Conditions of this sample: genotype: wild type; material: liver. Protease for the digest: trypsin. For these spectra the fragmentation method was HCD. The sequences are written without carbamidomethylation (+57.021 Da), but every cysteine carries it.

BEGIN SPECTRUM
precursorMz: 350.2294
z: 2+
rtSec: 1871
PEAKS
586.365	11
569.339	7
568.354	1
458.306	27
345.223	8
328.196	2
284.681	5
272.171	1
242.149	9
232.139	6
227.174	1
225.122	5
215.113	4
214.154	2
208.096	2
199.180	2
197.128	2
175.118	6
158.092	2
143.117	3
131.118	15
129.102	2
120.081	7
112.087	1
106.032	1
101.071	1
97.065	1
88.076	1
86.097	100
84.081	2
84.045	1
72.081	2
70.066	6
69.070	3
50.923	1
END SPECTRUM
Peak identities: 175.12 -> y1, 232.14 -> y2, 345.22 -> y3, 458.31 -> y4, 586.37 -> y6, 242.15 -> b3, 158.09 -> y1-NH3, 215.11 -> y2-NH3, 328.20 -> y3-NH3, 569.34 -> y6-NH3, 143.12 -> a2, 214.15 -> a3, 199.18 -> internal-LL-CO, 227.17 -> internal-LL, 86.10 -> immonium L/I, 112.09 -> immonium R-NH3
Sequences that fit: {"LGALLGR": "85%", "LAGLIGR": "10%"}
More than one sequence is compatible with the scan.
Calculated monoisotopic mass: 698.4439 Da; Intensity explained: 76%; Backbone bonds with an ion: 5 of 6